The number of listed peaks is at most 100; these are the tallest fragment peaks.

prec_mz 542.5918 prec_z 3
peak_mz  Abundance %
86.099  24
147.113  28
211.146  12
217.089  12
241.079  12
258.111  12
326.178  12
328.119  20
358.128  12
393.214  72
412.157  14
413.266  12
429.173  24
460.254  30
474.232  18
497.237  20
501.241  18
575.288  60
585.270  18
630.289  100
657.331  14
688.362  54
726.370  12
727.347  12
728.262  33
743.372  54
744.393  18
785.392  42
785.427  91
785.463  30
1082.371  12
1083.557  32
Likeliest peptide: GVS(ph)FQELPIDGNAAK
Confidence in the match: almost certain, 99%
Other candidates: none
Chemical formula: C68H109N18O26P | Cleavages seen: 6 of 14 | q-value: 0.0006 | Source protein: Glutaredoxin 3 (grxC, P0AC64) | Position in protein: 26-40 | Taxon: Escherichia coli | Stretches of unproven order: G1-E6, G11-A14
Assigned peaks: 147.113 y1 | 460.254 y5 | 575.288 y6 | 688.362 y7 | 785.427 y8 | 393.214 y8(2+) | 728.262 b6 | 501.241 b5-H3PO4 | 630.289 b6-H3PO4 | 743.372 b7-H3PO4 | 211.146 int(LP) | 258.111 int(QE) | 497.237 int(PIDGN) | 86.099 immonium L/I

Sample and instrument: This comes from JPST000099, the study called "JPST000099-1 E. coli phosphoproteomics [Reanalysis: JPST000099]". The sample was sourced from Escherichia coli. Experimental condition: extract: phosphopeptide enrichment. Digestion of the proteins employed trypsin. The data come from TripleTOF 5600.